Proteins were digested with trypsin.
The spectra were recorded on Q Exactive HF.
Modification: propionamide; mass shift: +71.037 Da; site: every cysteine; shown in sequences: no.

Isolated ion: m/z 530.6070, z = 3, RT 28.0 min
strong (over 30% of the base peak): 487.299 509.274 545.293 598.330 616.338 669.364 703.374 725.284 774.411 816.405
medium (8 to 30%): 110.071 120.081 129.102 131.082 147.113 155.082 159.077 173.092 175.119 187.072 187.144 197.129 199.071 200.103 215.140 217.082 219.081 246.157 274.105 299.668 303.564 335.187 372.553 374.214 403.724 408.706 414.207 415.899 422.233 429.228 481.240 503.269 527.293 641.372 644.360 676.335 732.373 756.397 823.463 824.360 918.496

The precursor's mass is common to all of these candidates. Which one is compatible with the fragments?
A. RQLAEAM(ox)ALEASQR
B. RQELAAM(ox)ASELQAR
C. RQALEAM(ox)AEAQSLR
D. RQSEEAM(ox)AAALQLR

The answer is B, RQELAAM(ox)ASELQAR. Looking at matched b and y ions, we get 9 for A, 15 for B, 9 for C and 2 for D.

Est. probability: 99%
Matched peaks:
b6: 669.364
y6: 703.374
y7: 774.411
b5: 598.330
y5: 616.338
y4: 487.299
parent-CH4SO^3: 509.274
b7: 816.405
b4: 527.293
y1: 175.119
b7^2: 408.706
a6: 641.372
y3: 374.214
b5^2: 299.668
b6^2: 335.187
int(AM(ox)): 219.081
y7-H2O: 756.397
b3: 414.207
y2: 246.157
int(AS): 159.077
int(SE-H2O): 199.071
int(SE): 217.082
int(QA): 200.103
int(AS-CO): 131.082